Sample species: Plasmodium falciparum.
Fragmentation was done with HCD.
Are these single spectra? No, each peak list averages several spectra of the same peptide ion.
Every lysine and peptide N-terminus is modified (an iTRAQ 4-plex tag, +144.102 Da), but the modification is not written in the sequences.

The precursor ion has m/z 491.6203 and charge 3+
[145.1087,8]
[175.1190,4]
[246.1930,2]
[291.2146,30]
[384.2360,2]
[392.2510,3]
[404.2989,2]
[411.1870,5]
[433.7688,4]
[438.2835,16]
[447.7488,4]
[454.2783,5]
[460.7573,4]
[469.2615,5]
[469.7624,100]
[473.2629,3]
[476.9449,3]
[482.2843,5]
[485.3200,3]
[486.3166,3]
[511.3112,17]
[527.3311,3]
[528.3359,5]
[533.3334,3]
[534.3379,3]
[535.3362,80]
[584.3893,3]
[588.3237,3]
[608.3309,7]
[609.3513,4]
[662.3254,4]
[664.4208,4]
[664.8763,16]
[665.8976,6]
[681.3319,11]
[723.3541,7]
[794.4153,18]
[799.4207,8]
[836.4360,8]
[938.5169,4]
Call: LNRPPTDPFK - 0.99
Backbone bonds with an ion: 5 of 9
Explained peaks:
* 291.2146 = y1
* 438.2835 = y2
* 535.3362 = y3
* 473.2629 = y7++
* 608.3309 = y9++
* 528.3359 = b3
* 938.5169 = b7
* 469.7624 = b7++
* 511.3112 = b3-NH3
* 460.7573 = b7-H2O++
* 411.1870 = PPTD internal
* 145.1087 = intact tag